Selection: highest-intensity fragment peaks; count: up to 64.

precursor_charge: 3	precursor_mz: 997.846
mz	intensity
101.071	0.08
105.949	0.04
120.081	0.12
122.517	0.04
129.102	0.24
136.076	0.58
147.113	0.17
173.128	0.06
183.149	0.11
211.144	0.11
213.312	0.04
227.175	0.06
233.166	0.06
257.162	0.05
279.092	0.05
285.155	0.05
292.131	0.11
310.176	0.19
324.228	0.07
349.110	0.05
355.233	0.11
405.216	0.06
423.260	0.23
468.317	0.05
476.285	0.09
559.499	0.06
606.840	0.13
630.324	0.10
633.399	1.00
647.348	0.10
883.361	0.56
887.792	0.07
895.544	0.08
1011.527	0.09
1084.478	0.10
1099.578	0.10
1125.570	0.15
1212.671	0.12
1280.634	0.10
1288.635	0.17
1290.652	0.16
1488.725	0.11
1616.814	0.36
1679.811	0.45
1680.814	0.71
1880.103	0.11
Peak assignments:
101.071: imm. Q
129.102: y1-H2O
136.076: imm. Y
147.113: y1
183.149: internal-PI-CO
211.144: internal-PI
227.175: internal-IL
285.155: internal-LGN
292.131: internal-YQ
310.176: y2
324.228: internal-PIL
405.216: internal-LYQ
423.260: y3
476.285: b4
606.840: b12^2+
630.324: b6-NH3
633.399: y5
647.348: b6
895.544: y7
1099.578: b11
1125.570: y9
1212.671: b12
1288.635: y10
1488.725: y12
1616.814: y13
Hits:
- KYALGNPIAGNLYQAEYDDYVPILYK (near certain)
Formula: C141H207N31O41
Calculated mass: 2990.5066 Da
Bond coverage: 13 of 25
From protein: GH25425p (Dmel\CG6180, Q9VK60)
Residues: 228-253
Residues whose order the peaks leave open: K1-L4, G5-N6, P7-N11, A15-E16, Y20-V21, P22-I23

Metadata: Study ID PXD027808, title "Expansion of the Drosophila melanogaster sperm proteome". Origin (species): Drosophila melanogaster. Proteins were digested with trypsin. The mass spectrometer was Q Exactive.